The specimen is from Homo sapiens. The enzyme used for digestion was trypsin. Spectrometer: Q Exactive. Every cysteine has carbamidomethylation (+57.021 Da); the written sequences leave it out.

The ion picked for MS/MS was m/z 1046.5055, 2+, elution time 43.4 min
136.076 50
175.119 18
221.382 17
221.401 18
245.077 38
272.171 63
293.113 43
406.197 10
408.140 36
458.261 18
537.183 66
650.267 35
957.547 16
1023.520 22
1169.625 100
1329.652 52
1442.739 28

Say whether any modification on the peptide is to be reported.
None to report.

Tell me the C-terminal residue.
Lysine, symbol K.

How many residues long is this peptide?
Number of residues: 17.

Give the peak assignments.
1169.625 [y10] | 537.183 [b4] | 1329.652 [y11] | 136.076 [imm. Y] | 293.113 [int(EY)] | 245.077 [b2] | 408.140 [b3] | 650.267 [b5] | 1442.739 [y12] | 458.261 [y4] | 957.547 [y8] | 406.197 [int(YEL)]

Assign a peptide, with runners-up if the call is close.
* DEYELLCPDNTRKPVDK, probability 99%